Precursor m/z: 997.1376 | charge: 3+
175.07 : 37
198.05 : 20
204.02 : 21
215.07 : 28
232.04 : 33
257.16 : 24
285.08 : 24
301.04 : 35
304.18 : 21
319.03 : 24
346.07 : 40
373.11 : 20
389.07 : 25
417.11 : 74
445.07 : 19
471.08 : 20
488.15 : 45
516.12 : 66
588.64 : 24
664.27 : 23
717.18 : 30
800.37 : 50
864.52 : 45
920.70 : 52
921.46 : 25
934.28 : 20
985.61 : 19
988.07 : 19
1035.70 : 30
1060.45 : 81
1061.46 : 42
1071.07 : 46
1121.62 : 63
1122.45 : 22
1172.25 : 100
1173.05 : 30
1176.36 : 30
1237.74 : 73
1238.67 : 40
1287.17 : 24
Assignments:
y1 +R	175.07
y2 +E	304.18
y5 +HFE	717.18
y9	1176.36
y9++	588.64
y13++	800.37
y14++ +K	864.52
y17++ +NDI	1035.70
y18++ +A	1071.07
y19++ +T	1121.62
y20++ +T	1172.25
y21++ +M	1237.74
y22++ +V	1287.17
b2 +AC(cam)	232.04
b4 +GG	346.07
b5 +A	417.11
b6 +V	516.12
a2	204.02
a5	389.07
a6	488.15
Possible peptides:
1) AC(cam)GGAVMTTANDIKPNVLGLC(cam)EHFEER - very strong
Chemical formula: C125H201N37O42S3
Monoisotopic mass: 2988.3892 Da
Precursor error: +0.6 ppm
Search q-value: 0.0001
Protein: T-complex protein 1 subunit eta (CCT7, Q9VHL2)
Location: 324-350
Precursor neutral mass: 2988.391 Da
Residues whose order the peaks leave open: A1-C2, N11-I13, P15-L18, G19-E22, H23-E25

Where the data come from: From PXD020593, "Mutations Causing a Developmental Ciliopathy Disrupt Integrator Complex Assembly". The study covers Drosophila melanogaster and Homo sapiens. Conditions of this sample: strain: S2. Protease used: trypsin. The data come from Orbitrap Fusion. Fragment masses are of low resolution, good to about 0.5 m/z.